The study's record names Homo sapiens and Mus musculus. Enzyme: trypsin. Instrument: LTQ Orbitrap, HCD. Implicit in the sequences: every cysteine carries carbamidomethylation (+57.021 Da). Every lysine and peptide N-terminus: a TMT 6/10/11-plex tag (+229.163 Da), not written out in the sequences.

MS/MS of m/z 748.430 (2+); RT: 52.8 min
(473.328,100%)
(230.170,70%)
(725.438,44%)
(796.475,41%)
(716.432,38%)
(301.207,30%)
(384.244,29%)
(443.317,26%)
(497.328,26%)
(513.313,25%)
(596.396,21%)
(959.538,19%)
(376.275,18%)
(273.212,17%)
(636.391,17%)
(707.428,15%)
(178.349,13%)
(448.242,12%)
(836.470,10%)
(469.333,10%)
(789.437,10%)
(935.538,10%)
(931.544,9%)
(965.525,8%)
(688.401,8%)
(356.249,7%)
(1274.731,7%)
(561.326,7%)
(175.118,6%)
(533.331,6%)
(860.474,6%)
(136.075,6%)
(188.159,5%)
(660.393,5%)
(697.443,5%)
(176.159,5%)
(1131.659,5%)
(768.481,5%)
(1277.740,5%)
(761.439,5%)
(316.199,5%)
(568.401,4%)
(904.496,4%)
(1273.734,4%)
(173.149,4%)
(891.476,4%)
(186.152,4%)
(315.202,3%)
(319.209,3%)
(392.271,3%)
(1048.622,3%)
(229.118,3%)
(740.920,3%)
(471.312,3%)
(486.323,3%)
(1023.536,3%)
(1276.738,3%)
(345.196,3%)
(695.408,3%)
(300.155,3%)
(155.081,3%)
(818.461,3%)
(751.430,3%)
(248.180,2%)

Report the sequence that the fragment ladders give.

A neutral mass of 1494.845 Da follows from the precursor at m/z 748.430 with charge 2+.

y series read C-terminus first; origin at water plus a proton (19.018):
y1 376.275: +357.257 = K(+229.16)
y2 473.328: +97.053 = P
y3 636.391: +163.063 = Y
y4 707.428: +71.037 = A
y5 836.470: +129.042 = E
y6 935.538: +99.068 = V
y7 1048.622: +113.084 = L/I
Beyond the last y ion, up to the whole peptide (MH+): 447.23 = maybe A + M(+15.99), or M + S, after taking off the terminal +229.16; order not shown

b series, read from the N-terminus, beginning at a proton (1.007):
b1 301.207: +300.200 = A with the terminal +229.16
b2 448.242: +147.035 = M(+15.99)
b3 561.326: +113.084 = L/I
b4 660.393: +99.067 = V
b5 789.437: +129.044 = E
b6 860.474: +71.037 = A
b7 1023.536: +163.062 = Y
The gap from the last b ion to the whole peptide (MH+, less water) is 454.31, which corresponds to maybe K(+229.16) + P; order not shown

The matching peptide is AM[+15.9949]IVEAYPK; 1494.852 Da is its calculated mass. These steps cannot tell L from I.

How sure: 0.99
Fragment matches:
  136.075 immonium Y
  230.170 tag ion
  273.212 a1
  300.155 int(VEA)
  301.207 b1
  376.275 y1
  384.244 b2-CH4SO
  448.242 b2
  473.328 y2
  497.328 b3-CH4SO
  533.331 a3
  561.326 b3
  596.396 b4-CH4SO
  636.391 y3
  660.393 b4
  707.428 y4
  716.432 parent-CH4SO++
  725.438 b5-CH4SO
  761.439 a5
  789.437 b5
  796.475 b6-CH4SO
  818.461 y5-H2O
  836.470 y5
  860.474 b6
  935.538 y6
  959.538 b7-CH4SO
  1023.536 b7
  1048.622 y7
  1131.659 y8-CH4SO